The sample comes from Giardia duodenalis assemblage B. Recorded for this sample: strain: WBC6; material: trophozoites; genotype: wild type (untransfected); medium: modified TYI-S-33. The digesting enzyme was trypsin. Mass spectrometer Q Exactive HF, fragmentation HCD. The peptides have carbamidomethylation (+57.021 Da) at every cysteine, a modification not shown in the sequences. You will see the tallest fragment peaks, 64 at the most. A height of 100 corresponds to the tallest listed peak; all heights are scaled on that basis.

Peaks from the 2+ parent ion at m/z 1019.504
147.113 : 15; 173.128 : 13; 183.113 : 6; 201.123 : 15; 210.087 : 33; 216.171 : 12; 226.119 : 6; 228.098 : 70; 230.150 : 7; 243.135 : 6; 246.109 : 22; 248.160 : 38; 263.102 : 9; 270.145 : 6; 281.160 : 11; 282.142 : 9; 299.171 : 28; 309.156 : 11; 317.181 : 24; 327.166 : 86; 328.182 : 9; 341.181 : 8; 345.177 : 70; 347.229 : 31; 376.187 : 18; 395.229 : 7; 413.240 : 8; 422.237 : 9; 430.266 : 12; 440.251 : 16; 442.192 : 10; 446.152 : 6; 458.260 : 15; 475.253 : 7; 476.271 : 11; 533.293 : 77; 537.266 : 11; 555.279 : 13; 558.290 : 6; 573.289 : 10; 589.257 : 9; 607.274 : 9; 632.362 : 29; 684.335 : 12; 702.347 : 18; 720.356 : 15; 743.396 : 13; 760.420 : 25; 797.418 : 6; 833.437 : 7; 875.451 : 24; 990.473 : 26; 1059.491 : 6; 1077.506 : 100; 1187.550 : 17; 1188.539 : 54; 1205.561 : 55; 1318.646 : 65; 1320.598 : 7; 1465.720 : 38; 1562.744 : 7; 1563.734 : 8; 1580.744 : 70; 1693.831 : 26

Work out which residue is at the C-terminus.
K, that is, lysine.

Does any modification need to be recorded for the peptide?
No, there is none to report.

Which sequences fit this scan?
GSTVIDFLQSDDQVGEVTK (99%)

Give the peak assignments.
mz,ion
1077.51,y10
327.17,b4-H2O
533.29,y5
345.18,b4
1580.74,y14
228.10,b3-H2O
1318.65,y12
1205.56,y11
1188.54,y11-NH3
1465.72,y13
248.16,y2
347.23,y3
632.36,y6
1693.83,y15
990.47,y9
760.42,y7
875.45,y8
317.18,a4
246.11,b3
702.35,b7-H2O
376.19,internal IDF
1187.55,y11-H2O
440.25,b5-H2O
458.26,b5
201.12,internal TV
147.11,y1
720.36,b7
555.28,b6-H2O
743.40,y7-NH3
173.13,internal TV-CO
430.27,a5
476.27,y4
573.29,b6
263.10,internal DF
1563.73,b15 13C
230.15,y2-H2O
833.44,b8
1562.74,b15
475.25,internal VIDF
1059.49,y10-H2O
183.11,internal TV-H2O
446.15,internal QSDD

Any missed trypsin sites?
It has none.